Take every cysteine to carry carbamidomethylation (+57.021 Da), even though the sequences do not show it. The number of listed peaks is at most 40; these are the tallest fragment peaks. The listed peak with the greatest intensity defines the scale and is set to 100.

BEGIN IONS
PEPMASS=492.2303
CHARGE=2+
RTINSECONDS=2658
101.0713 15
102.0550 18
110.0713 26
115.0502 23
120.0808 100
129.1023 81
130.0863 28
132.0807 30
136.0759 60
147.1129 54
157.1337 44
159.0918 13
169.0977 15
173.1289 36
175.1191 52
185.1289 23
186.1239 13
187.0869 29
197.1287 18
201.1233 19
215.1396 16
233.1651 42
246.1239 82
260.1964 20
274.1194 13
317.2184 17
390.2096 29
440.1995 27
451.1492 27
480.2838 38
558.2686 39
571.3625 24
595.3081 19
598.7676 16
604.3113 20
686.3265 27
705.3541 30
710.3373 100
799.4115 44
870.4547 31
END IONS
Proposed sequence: SWDDYGLK
Reliability: 99%
Also possible: none close
Chemical formula: C45H62N10O15
Calculated monoisotopic mass: 982.4396 Da
Error: +6.5 ppm
Explained intensity: 43%
Bonds covered: 6 of 7
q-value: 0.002
Precursor neutral mass: 982.446 Da
Explained peaks: y6 (710.34), a2 (246.12), y1-H2O (129.10), immonium Y (136.08), y1 (147.11), y4 (480.28), y1-NH3 (130.09), y7-NH3(2+) (440.20), internal DDYG (451.15), y2 (260.20), y5 (595.31), y3 (317.22), b2 (274.12), immonium W (159.09)

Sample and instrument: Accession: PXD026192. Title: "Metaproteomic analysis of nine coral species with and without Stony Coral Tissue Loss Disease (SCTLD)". Conditions of this sample: organism: Diploria labyrinthiformis; material: coral nubbin (tissue with skeleton). Digestion of the proteins employed trypsin. The experiment used Orbitrap Fusion Lumos as its mass spectrometer.